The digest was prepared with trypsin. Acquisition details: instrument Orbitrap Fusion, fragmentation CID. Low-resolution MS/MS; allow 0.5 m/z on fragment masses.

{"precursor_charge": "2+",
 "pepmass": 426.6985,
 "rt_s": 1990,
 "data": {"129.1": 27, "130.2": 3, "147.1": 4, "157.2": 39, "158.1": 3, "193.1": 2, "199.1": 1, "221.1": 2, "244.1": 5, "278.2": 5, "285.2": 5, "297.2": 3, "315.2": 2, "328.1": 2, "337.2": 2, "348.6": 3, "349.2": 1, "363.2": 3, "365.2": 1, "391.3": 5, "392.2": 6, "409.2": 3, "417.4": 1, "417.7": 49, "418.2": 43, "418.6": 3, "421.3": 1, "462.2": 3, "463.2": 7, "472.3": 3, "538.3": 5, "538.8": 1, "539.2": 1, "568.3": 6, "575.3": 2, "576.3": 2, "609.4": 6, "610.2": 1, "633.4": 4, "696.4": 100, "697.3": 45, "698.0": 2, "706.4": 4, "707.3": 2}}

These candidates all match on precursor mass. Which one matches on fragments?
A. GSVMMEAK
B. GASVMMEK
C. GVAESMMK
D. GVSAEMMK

D = GVSAEMMK.

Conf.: firm
Fragment annotation: a2 or y1-H2O 129.1 | y1 147.1 | b2 157.2 | b3 244.1 | y2 278.2 | b4-H2O 297.2 | b4 315.2 | y3-H2O 391.3 | y3-NH3 392.2 | y3 409.2 | p-H2O++ 417.7 | y4 538.3 | b6 575.3 | y5 609.4 | y6 696.4 | y6 13C 697.3 | b7 706.4 | b7 13C 707.3